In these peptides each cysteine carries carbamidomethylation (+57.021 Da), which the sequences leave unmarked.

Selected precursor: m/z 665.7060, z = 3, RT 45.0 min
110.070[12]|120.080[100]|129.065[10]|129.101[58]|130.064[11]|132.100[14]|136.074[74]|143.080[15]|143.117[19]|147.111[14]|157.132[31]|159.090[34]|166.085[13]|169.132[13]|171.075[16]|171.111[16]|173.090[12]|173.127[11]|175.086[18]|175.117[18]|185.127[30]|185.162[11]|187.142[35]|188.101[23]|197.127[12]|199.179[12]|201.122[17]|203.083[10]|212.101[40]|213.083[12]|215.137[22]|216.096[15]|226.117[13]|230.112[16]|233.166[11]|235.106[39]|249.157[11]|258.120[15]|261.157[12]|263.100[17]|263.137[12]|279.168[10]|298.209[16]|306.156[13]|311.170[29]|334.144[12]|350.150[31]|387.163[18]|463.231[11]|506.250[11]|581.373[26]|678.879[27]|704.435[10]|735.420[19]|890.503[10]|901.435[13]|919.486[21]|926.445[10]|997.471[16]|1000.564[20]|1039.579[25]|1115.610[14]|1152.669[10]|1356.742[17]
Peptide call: NTPNVIGFLGGSEKPVPLR
Certainty: probable
Mods: none
Error: +0.6 ppm
Backbone bonds with an ion: 7 of 18
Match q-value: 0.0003
Neutral mass: 1994.096 Da
Assignments:
110.070[12] (unknown)|120.080[100] (F immonium)|129.065[10] (unknown)|129.101[58] (unknown)|130.064[11] (unknown)|132.100[14] (unknown)|136.074[74] (unknown)|143.080[15] (unknown)|143.117[19] (unknown)|147.111[14] (unknown)|157.132[31] (unknown)|159.090[34] (unknown)|166.085[13] (unknown)|169.132[13] (unknown)|171.075[16] (unknown)|171.111[16] (unknown)|173.090[12] (unknown)|173.127[11] (unknown)|175.086[18] (unknown)|175.117[18] (y1)|185.127[30] (unknown)|185.162[11] (unknown)|187.142[35] (unknown)|188.101[23] (a2)|197.127[12] (unknown)|199.179[12] (unknown)|201.122[17] (unknown)|203.083[10] (unknown)|212.101[40] (unknown)|213.083[12] (unknown)|215.137[22] (unknown)|216.096[15] (b2)|226.117[13] (unknown)|230.112[16] (unknown)|233.166[11] (unknown)|235.106[39] (unknown)|249.157[11] (unknown)|258.120[15] (unknown)|261.157[12] (unknown)|263.100[17] (unknown)|263.137[12] (unknown)|279.168[10] (unknown)|298.209[16] (unknown)|306.156[13] (unknown)|311.170[29] (int PNV)|334.144[12] (unknown)|350.150[31] (unknown)|387.163[18] (unknown)|463.231[11] (unknown)|506.250[11] (unknown)|581.373[26] (y5)|678.879[27] (y13^2)|704.435[10] (unknown)|735.420[19] (y14^2)|890.503[10] (y17^2)|901.435[13] (unknown)|919.486[21] (unknown)|926.445[10] (unknown)|997.471[16] (unknown)|1000.564[20] (unknown)|1039.579[25] (y10)|1115.610[14] (unknown)|1152.669[10] (y11)|1356.742[17] (y13)

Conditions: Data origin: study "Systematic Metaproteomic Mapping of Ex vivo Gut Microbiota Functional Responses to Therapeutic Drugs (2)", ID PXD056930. Ex vivo fecal microbiota cultured with drugs; proteins trypsin-digested; label-free nanoLC-MS/MS on C18 tip column, 1 h gradient, Orbitrap Exploris 480, DDA top-15 HCD. Conditions of this sample: organism: human gut metagenome; material: feces (ex vivo cultured gut microbiota). Digestion was done with trypsin. Instrument used: Orbitrap Exploris 480. Fragmentation used: HCD.